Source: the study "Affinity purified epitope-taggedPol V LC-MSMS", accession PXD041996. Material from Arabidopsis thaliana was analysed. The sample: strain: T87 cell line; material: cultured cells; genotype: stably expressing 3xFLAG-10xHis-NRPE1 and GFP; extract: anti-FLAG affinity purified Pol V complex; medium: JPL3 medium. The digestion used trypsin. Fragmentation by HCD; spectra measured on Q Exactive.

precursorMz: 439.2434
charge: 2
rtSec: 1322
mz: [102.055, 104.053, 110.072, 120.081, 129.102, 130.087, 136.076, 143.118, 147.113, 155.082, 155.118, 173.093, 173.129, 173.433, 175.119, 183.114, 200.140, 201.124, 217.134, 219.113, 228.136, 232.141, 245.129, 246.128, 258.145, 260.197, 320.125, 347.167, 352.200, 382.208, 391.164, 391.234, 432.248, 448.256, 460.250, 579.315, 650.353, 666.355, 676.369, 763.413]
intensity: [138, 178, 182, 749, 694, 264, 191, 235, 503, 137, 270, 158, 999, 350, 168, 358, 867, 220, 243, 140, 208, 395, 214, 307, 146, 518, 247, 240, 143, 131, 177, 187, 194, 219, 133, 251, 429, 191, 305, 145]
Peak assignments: 147.11: y1 | 260.20: y2 | 432.25: y4 | 579.32: y5 | 650.35: y6 | 228.14: b2 | 129.10: y1-H2O | 130.09: y1-NH3 | 200.14: a2 | 320.13: internal FGD | 391.16: internal AFGD | 120.08: imm F
What it could be:
1. NLAFGDLK [firm]
Mods: none; Molecular formula: C40H64N10O12; Calculated mass: 876.4705 Da; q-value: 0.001; Cleavage: one end was not made by the enzyme